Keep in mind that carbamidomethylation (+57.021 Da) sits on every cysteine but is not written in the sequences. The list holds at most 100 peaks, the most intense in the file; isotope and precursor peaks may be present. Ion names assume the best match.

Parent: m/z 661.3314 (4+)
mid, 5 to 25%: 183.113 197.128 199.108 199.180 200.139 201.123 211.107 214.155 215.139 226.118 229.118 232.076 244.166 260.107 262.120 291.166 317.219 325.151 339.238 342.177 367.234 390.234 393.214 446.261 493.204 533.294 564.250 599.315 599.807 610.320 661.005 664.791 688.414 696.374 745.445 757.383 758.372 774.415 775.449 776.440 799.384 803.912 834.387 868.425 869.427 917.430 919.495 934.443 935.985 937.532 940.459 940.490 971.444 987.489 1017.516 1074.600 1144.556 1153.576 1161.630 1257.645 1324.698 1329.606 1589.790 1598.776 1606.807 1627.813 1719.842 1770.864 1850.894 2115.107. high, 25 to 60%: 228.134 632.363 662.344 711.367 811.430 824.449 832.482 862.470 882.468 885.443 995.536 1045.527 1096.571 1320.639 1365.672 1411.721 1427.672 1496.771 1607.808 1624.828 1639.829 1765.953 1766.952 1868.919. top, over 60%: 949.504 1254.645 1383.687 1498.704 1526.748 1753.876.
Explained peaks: 446.261 y4, 834.387 y8, 971.444 y9, 1427.672 y13, 1498.704 y14, 799.384 y15^2, 229.118 b2, 811.430 b7, 882.468 b8, 1045.527 b9, 211.107 b2-H2O, 599.315 b11-H2O^2, 599.807 b11-NH3^2, 201.123 a2
Candidates:
1. DLRLPTDAYVAVEEVHDDGTPTTK [high]
Formula: C114H180N30O42; Error: +3.5 ppm; Share of listed intensity explained: 14%; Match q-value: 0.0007; Protein: 26S proteasome non-ATPase regulatory subunit 7 (NEMVEDRAFT_v1g161920, A7RRK5); Taxon: Nematostella vectensis; Stretches of unproven order: D1-L2, R3-D7, V12-V15, D17-T20, P21-K24

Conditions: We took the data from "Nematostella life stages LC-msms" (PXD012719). Taxonomy: Nematostella vectensis. The protein sample was treated with trypsin for digestion. The instrument was Q Exactive. Fragment m/z values are singly charged equivalents where a charge could be assigned, and as recorded otherwise.